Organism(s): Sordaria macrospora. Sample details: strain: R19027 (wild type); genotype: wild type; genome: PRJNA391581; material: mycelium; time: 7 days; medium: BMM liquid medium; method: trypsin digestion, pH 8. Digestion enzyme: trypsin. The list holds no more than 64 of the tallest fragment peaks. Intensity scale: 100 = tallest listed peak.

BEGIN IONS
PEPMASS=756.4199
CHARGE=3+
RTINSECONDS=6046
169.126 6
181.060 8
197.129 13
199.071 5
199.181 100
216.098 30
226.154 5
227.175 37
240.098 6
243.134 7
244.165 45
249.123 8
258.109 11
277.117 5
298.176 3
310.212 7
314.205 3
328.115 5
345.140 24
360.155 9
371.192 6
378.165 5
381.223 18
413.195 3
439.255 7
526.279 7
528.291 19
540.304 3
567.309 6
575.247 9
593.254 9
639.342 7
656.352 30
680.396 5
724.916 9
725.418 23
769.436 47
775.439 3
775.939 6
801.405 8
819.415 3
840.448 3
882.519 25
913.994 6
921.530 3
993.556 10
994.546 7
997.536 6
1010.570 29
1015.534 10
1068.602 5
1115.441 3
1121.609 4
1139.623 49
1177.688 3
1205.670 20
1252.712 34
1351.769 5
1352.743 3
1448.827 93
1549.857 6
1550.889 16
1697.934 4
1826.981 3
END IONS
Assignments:
244.165 y2 +PK
381.223 y3 +H
528.291 y4 +F
656.352 y5 +Q
769.436 y6 +L
882.519 y7 +L
1010.570 y8 +Q
1139.623 y9 +E
1252.712 y10 +I
1351.769 y11 +V
1448.827 y12 +P
724.916 y12++
1549.857 y13 +T
775.439 y13++
227.175 b2 +LL
314.205 b3 +S
819.415 b7
1015.534 b9 +PV
226.154 y2-H2O
993.556 y8-NH3
1121.609 y9-H2O
840.448 y14-NH3++
801.405 b7-H2O
997.536 b9-H2O
199.181 a2
197.129 int PV
216.098 int SQ
240.098 int QE-H2O
243.134 int IE
249.123 int FT
258.109 int QE
277.117 int EF
298.176 int TPV
310.212 int PVI
345.140 int SQE
360.155 int EFT-H2O
371.192 int IEQ
378.165 int EFT
413.195 int QFH
439.255 int PVIE
526.279 int LQFH
567.309 int PVIEQ
680.396 int PVIEQL
Peptide: LLSQEFTPVIEQLLQFHPK
Chance of being right: 99%
Lower-ranked matches: n/a
Chemical formula: C107H167N25O29 | Calculated monoisotopic mass: 2266.2362 Da | Share of listed intensity explained: 83% | Cleavages seen: 14 of 18 | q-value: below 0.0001 | Protein's organism: Sordaria macrospora | Order not fixed by the main ion series: Q4-F6, P18-K19